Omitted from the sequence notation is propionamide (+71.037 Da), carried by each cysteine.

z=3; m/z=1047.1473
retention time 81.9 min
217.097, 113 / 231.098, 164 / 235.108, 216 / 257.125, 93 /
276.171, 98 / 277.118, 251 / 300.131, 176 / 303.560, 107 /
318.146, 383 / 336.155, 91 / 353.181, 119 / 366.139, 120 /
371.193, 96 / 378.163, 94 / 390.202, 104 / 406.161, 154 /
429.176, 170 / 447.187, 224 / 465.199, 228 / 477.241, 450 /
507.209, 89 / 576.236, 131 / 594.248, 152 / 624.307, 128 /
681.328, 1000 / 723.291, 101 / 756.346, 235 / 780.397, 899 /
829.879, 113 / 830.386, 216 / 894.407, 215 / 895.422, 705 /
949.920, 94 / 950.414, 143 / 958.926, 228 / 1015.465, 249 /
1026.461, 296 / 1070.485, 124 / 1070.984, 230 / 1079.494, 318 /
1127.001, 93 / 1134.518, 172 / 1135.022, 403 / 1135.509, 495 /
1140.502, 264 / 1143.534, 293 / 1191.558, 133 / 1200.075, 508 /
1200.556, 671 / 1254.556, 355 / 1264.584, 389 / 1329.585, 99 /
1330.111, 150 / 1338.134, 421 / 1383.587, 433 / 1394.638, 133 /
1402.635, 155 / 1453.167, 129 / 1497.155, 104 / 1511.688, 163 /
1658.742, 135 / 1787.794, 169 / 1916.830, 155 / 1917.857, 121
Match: FSTEFELQQLEEFKENNMDVGFGSGTR (confidence 99%)
Mods: none
Backbone bonds with an ion: 22 of 26
Protein match: Aminopeptidase N (ANPEP, P79098)
Neutral mass: 3138.420 Da
Fragment matches:
| m/z | ion |
|---|---|
| 276.171 | y2 |
| 477.241 | y5 |
| 624.307 | y6 |
| 681.328 | y7 |
| 780.397 | y8 |
| 895.422 | y9 |
| 1026.461 | y10 |
| 1140.502 | y11 |
| 1254.556 | y12 |
| 1383.587 | y13 |
| 1511.688 | y14 |
| 756.346 | y14++ |
| 1658.742 | y15 |
| 829.879 | y15++ |
| 1787.794 | y16 |
| 894.407 | y16++ |
| 1916.830 | y17 |
| 958.926 | y17++ |
| 1015.465 | y18++ |
| 1079.494 | y19++ |
| 1143.534 | y20++ |
| 1200.075 | y21++ |
| 1264.584 | y22++ |
| 1338.134 | y23++ |
| 1402.635 | y24++ |
| 1453.167 | y25++ |
| 235.108 | b2 |
| 336.155 | b3 |
| 465.199 | b4 |
| 949.920 | y17-H2O++ |
| 950.414 | y17-NH3++ |
| 1070.485 | y19-H2O++ |
| 1070.984 | y19-NH3++ |
| 1134.518 | y20-H2O++ |
| 1135.022 | y20-NH3++ |
| 1191.558 | y21-NH3++ |
| 1329.585 | y23-NH3++ |
| 217.097 | b2-H2O |
| 318.146 | b3-H2O |
| 447.187 | b4-H2O |
| 594.248 | b5-H2O |
| 723.291 | b6-H2O |
| 231.098 | internal TE |
| 257.125 | internal QQ |
| 277.118 | internal EF |
| 353.181 | internal ELQ-H2O |
| 371.193 | internal ELQ |
| 378.163 | internal TEF |
| 390.202 | internal FEL |
| 406.161 | internal EFE |
| 507.209 | internal TEFE |
| 830.386 | y15++ isotope |

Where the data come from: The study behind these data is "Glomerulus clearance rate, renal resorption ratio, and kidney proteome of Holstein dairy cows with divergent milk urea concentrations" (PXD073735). Origin (species): Bos taurus. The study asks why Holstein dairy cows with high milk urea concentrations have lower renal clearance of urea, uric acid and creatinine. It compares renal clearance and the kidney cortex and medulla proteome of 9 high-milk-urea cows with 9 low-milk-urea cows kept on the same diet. Conditions of this sample: strain: German Holstein; material: kidney cortex and medulla; medium: total mixed ration, 15% crude protein. Digestion enzyme: trypsin. Note that the instrument was Q Exactive HF.